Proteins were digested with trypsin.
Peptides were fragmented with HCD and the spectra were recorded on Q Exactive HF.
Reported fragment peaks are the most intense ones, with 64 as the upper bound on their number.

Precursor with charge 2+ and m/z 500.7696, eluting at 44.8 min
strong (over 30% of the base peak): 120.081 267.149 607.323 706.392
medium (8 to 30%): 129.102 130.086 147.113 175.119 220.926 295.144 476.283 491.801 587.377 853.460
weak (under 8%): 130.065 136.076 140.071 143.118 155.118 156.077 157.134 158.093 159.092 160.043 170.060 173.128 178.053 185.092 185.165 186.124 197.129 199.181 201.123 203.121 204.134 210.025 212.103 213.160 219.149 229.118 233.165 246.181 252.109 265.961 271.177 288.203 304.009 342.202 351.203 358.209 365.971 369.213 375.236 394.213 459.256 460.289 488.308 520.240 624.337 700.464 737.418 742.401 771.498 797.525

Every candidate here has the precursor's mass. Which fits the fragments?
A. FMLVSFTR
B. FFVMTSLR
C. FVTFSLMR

B (FFVMTSLR). A count of matched b and y ions gives 2 for A, 9 for B and 2 for C.

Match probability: 99%
Annotated peaks: y1+ = 175.12, y2+ = 288.20, y3+ = 375.24, y4+ = 476.28, y5+ = 607.32, y6+ = 706.39, y7+ = 853.46, b2+ = 295.14, b3+ = 394.21, y1-NH3+ = 158.09, y2-NH3+ = 271.18, y3-NH3+ = 358.21, y4-NH3+ = 459.26, a2+ = 267.15, int SL-CO = 173.13, int SL = 201.12, Imm-F = 120.08